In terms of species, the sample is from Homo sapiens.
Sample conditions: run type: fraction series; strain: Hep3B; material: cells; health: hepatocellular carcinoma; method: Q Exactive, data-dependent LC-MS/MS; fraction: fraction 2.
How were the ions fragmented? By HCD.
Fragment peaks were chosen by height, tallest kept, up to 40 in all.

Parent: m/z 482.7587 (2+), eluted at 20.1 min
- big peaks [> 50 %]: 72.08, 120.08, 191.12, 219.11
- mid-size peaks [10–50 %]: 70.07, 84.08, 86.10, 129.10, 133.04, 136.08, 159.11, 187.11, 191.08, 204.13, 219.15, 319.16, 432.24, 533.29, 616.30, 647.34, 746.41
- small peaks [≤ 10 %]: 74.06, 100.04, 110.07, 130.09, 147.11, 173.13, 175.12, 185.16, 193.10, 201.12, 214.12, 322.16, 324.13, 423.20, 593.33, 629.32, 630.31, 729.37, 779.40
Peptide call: AFVNTLN[Deamidated]GK
Certainty: 99%
Modifications: deamidation on N7
Mass error: +0.3 ppm
Backbone bonds with an ion: 7 of 8
Neutral mass: 963.503 Da
Order taken from the database: A1-F2
Assignments: 72.08 (Imm-V); 74.06 (Imm-T); 84.08 (Imm-K-NH3); 86.10 (Imm-L/I); 120.08 (Imm-F); 129.10 (y1-H2O+); 130.09 (y1-NH3+); 147.11 (y1+); 187.11 (y2-NH3+); 191.12 (a2+); 204.13 (y2+); 214.12 (VN internal); 219.11 (b2+); 319.16 (y3+); 432.24 (y4+); 533.29 (y5+); 629.32 (b6-NH3+); 630.31 (y6-NH3+); 647.34 (y6+); 729.37 (y7-NH3+); 746.41 (y7+)